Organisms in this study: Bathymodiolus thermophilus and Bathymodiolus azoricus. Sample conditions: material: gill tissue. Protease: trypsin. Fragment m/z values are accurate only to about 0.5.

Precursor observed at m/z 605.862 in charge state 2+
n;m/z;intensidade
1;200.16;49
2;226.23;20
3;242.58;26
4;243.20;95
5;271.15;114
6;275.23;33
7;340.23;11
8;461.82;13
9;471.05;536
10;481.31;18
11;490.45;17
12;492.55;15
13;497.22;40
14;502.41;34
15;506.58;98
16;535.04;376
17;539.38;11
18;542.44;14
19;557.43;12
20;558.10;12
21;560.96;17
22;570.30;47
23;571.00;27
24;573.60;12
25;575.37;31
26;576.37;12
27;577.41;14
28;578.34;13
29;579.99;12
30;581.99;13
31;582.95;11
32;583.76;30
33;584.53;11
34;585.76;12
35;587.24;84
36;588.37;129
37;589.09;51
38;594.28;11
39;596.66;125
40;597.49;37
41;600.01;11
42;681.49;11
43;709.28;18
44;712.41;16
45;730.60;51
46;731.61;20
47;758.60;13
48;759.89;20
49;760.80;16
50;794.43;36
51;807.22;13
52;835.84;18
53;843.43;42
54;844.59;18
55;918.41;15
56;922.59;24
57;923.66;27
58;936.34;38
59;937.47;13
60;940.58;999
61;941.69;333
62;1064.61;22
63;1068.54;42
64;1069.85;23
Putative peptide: AAGAPIEVNIKK (99%)
Modified residues: none | Chemical formula: C54H95N15O16 | Theoretical neutral mass: 1209.7081 Da | Share of listed intensity explained: 77% | Bonds covered: 9 of 11 | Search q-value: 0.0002 | Residues the ladder does not order: E7-V8, N9-I10
Annotated peaks: y2 = 275.23, y4 = 502.41, y6 = 730.60, y7 = 843.43, y8 = 940.58, y8²⁺ = 471.05, y9²⁺ = 506.58, y10 = 1068.54, y10²⁺ = 535.04, y11²⁺ = 570.30, b3 = 200.16, b4 = 271.15, b10 = 936.34, b11 = 1064.61, y8-H2O = 922.59, y8-NH3 = 923.66, a4 = 243.20, parent-H2O²⁺ = 596.66, y6+i = 731.61, y7+i = 844.59, b10+i = 937.47, y8+i = 941.69